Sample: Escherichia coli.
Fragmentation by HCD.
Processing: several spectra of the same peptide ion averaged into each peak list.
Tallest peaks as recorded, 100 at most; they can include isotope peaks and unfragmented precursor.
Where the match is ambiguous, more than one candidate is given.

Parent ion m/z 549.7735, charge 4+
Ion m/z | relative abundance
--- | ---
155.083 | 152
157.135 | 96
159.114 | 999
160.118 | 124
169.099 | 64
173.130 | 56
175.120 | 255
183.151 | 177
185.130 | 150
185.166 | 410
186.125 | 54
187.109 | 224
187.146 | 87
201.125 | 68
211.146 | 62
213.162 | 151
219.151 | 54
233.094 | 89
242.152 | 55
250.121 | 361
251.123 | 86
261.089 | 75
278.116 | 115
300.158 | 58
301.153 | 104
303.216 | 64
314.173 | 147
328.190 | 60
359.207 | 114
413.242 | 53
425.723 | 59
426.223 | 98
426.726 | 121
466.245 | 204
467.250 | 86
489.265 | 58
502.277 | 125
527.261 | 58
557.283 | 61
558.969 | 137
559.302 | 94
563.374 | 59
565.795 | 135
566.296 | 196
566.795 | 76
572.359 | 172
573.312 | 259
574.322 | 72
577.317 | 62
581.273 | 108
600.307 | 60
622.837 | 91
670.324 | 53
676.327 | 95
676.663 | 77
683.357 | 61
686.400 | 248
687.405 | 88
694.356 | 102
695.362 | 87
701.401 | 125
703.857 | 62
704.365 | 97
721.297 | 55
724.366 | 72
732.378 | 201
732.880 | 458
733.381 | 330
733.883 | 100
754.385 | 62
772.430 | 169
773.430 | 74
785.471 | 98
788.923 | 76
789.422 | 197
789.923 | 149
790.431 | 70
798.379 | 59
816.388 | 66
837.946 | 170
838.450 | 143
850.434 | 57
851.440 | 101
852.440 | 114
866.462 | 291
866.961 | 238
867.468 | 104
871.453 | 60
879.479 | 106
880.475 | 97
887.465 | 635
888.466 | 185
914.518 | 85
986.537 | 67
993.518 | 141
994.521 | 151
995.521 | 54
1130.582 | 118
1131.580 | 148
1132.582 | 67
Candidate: SVN[Deamidated]YGPLGYIHN[Deamidated]GKIDYQR (99%)
Elemental formula: C99H146N26O31; Intensity explained: 47%; Bonds covered: 14 of 18; Protein's organism: Escherichia coli; Order taken from the database: S1-V2, N3-Y4, G13-K14, Y17-Q18
Fragment matches: 175.120 [y1], 466.245 [y3], 581.273 [y4], 694.356 [y5], 879.479 [y7], 994.521 [y8], 1131.580 [y9], 566.296 [y9++], 622.837 [y10++], 704.365 [y11++], 732.880 [y12++], 789.422 [y13++], 837.946 [y14++], 558.969 [y14+++], 866.462 [y15++], 187.109 [b2], 732.378 [b7], 489.265 [y8-NH3++], 557.283 [y9-H2O++], 724.366 [y12-NH3++], 169.099 [b2-H2O], 159.114 [a2], 301.153 [internal N[Deamidated]GK], 160.118 [a2 isotope], 467.250 [y3 isotope], 559.302 [y14+++ isotope], 566.795 [y9++ isotope], 695.362 [y5 isotope], 733.381 [y12++ isotope], 733.883 [y12++ 2nd isotope], 789.923 [y13++ isotope], 790.431 [y13++ 2nd isotope], 838.450 [y14++ isotope], 866.961 [y15++ isotope], 867.468 [y15++ 2nd isotope], 880.475 [y7 isotope], 995.521 [y8 isotope], 1132.582 [y9 isotope]